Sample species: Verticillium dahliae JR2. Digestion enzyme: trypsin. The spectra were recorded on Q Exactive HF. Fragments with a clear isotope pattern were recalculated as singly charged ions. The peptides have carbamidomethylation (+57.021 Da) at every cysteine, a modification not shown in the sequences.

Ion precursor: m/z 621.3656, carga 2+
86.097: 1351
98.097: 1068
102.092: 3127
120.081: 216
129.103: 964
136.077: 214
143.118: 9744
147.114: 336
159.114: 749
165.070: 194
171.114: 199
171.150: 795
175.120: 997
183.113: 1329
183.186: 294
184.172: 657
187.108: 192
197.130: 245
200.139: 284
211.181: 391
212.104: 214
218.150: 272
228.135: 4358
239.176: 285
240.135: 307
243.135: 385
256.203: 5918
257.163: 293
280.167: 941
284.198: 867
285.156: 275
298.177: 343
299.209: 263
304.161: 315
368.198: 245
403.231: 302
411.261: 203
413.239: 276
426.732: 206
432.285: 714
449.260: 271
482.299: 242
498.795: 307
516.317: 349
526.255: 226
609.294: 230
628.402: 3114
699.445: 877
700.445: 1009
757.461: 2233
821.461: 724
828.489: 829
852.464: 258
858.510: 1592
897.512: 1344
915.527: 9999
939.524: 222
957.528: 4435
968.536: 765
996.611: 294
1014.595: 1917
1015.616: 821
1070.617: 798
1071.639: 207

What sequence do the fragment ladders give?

The precursor m/z of 621.3656 at charge 2+ translates to a neutral mass of 1240.717 Da.

Reading from the C-terminal end, the y series starts at water plus a proton (19.018):
y1 175.120: +156.102 = R
y2 304.161: +129.041 = E
y3 403.231: +99.070 = V
y4 516.317: +113.086 = L/I
y6 700.445: +184.128 = a gap, perhaps A + L/I
y7 757.461: +57.016 = G
y8 858.510: +101.049 = T
y9 915.527: +57.017 = G
y10 1014.595: +99.068 = V
Mass difference, last y ion to MH+: 227.13 = a gap, perhaps A + R, or L/I + N, or Q + V

Partial sequence: (227.13 Da)VGTG(184.128 Da)LVER. L = Leu or Ile.

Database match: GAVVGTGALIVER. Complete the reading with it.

GAV weighs 227.127, for the gap of 227.13.
AL weighs 184.121, for the gap of 184.128.
Calculated mass 1240.714 Da; observed 1240.717 Da.

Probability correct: 99%
Peaks accounted for: imm(L/I) = 86.10, y1 = 175.12, a3 = 200.14, b3 = 228.14, y2 = 304.16, y3 = 403.23, y9-H2O^2+ = 449.26, y10-H2O^2+ = 498.80, y4 = 516.32, y6 = 700.45, y7 = 757.46, y8 = 858.51, y9-H2O = 897.51, y9 = 915.53, y10 = 1014.60